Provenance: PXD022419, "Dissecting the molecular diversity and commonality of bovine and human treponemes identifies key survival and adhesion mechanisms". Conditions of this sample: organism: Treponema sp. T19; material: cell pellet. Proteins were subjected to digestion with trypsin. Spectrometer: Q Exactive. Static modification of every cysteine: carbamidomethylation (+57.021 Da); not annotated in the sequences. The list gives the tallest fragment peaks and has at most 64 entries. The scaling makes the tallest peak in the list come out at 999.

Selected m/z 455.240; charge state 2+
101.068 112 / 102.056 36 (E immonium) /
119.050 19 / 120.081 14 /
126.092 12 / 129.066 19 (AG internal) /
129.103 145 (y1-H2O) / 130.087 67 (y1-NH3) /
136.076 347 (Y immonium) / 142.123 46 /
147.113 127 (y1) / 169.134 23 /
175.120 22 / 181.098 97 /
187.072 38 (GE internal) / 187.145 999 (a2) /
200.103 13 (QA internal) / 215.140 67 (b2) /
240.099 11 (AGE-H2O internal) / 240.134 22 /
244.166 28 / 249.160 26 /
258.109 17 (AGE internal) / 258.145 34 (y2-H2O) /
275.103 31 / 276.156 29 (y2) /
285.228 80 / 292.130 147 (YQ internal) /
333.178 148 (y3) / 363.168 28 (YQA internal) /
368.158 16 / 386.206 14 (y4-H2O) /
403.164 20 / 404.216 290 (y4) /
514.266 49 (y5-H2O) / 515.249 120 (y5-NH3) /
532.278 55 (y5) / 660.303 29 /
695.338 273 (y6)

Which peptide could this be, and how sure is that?
TLYQAGEK [99%]

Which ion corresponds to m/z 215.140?
m/z 215.140 is b2: the first 2 residues (TL), charge 1+.

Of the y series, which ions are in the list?
y1, y2, y3, y4, y5 and y6.

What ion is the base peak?
Peak at m/z 187.145, assigned a2: the first 2 residues (TL), charge 1+, minus CO.

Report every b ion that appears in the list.
b2.